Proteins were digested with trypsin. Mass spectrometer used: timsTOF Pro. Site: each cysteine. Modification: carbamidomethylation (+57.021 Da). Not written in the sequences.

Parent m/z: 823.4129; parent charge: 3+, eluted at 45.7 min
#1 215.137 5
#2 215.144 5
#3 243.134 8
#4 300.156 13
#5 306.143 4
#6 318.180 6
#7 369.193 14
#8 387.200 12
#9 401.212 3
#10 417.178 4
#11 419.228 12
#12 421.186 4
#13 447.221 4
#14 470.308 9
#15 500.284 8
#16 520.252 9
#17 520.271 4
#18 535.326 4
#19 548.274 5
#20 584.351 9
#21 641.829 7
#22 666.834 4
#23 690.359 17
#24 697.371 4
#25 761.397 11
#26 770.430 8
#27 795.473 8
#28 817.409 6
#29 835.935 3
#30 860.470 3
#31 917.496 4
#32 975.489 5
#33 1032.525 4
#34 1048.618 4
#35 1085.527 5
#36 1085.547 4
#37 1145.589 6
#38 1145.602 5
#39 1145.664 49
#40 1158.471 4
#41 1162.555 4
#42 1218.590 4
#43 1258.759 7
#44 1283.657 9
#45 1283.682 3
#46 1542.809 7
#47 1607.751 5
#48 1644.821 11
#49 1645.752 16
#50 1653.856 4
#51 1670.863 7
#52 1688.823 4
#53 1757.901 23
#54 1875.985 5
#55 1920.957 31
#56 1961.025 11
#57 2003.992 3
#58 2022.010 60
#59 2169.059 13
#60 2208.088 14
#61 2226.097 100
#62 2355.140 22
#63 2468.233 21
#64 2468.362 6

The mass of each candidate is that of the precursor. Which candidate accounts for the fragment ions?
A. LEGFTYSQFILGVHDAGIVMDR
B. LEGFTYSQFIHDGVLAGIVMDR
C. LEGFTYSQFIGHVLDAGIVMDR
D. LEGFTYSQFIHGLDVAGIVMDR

D. b and y ions with a match: 18 for A, 19 for B, 18 for C and 21 for D.

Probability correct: 0.99
Matched peaks: 421.19 y3, 520.25 y4, 690.36 y6, 761.40 y7, 860.47 y8, 975.49 y9, 1145.60 y11, 641.83 y12(2+), 1542.81 y14, 1670.86 y15, 835.94 y15(2+), 1757.90 y16, 1920.96 y17, 2022.01 y18, 2169.06 y19, 2226.10 y20, 2355.14 y21, 243.13 b2, 300.16 b3, 447.22 b4, 548.27 b5, 1653.86 y15-NH3, 2003.99 y18-H2O, 2208.09 y20-H2O, 215.14 a2, 419.23 a4, 817.41 prec-H2O(3+), 2468.23 prec, 306.14 int GFT